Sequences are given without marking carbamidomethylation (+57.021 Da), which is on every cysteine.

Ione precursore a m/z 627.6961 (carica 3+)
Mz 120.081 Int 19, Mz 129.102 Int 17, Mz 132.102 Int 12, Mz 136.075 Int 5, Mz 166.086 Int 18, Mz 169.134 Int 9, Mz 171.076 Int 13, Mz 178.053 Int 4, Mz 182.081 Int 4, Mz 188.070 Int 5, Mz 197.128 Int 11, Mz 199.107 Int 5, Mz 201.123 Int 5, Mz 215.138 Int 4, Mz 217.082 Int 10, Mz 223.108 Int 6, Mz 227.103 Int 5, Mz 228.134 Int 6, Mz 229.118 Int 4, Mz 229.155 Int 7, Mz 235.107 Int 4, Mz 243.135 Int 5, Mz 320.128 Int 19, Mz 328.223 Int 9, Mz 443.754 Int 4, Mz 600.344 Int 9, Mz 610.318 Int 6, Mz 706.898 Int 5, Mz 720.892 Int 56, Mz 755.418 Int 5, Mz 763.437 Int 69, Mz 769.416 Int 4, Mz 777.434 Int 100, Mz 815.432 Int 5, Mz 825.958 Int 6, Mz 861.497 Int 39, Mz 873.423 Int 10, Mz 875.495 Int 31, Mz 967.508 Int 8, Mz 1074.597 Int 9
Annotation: [(132.102, "y1"), (328.223, "y3"), (720.892, "b12²⁺"), (777.434, "b13²⁺"), (825.958, "b14²⁺"), (873.423, "b7"), (875.495, "b15²⁺")]
Proposed sequence: IRQVCTDVIRAQLPVL
Estimated probability: 90%
Monoisotopic mass: 1880.0666 Da; Share of listed intensity explained: 39%; Bond coverage: 5 of 15; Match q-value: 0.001; Source protein: Collagen alpha-1(XXI) chain (COL21A1, Q96P44); Species: Homo sapiens

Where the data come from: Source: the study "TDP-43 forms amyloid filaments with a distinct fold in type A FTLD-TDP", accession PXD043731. The biological material was derived from Homo sapiens. Peptides were generated by digestion with chymotrypsin. Mass spectrometer: Orbitrap Eclipse. Fragmentation method: HCD.